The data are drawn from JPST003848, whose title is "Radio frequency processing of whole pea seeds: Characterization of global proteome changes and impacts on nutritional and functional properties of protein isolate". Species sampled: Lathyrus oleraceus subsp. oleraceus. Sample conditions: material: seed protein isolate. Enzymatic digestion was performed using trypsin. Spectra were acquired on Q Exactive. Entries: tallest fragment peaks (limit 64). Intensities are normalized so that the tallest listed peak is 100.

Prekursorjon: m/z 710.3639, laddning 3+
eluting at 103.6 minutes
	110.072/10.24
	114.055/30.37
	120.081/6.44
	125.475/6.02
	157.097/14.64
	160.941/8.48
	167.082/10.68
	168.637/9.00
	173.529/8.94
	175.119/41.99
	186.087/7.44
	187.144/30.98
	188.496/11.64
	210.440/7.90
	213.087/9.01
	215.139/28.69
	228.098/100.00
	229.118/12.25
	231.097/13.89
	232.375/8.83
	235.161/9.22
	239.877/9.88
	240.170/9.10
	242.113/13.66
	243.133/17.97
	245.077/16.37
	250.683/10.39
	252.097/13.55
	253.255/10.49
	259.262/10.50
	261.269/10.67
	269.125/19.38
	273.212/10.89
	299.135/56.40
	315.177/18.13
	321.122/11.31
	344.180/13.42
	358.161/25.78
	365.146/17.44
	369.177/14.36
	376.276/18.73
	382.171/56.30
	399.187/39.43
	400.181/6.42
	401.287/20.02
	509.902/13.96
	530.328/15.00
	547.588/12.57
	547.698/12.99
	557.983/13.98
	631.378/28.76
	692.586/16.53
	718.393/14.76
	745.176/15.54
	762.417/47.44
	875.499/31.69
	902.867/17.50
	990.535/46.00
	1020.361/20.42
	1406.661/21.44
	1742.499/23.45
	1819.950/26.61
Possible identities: {"[Acetyl]-ANATLEDVPSVDLMTELLR": "99%"}
Molecular formula: C91H153N23O33S
Calculated monoisotopic mass: 2128.0722 Da
Error: -1.1 ppm
Intensity explained: 46%
Bonds covered: 11 of 18
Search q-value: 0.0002
Organism: Pisum sativum
Order not shown by the fragments: L5-V11
Peak labels: y1 +R at 175.119 | y3 +LL at 401.287 | y4 +E at 530.328 | y5 +T at 631.378 | y6 +M at 762.417 | y7 +L at 875.499 | y8 +D at 990.535 | b1 +[Acetyl]-A at 114.055 | b2 +N at 228.098 | b3 +A at 299.135 | b4 +T at 400.181 | b4-H2O at 382.171 | internal-TLE at 344.180 | internal-LED at 358.161 | internal-DVPS at 399.187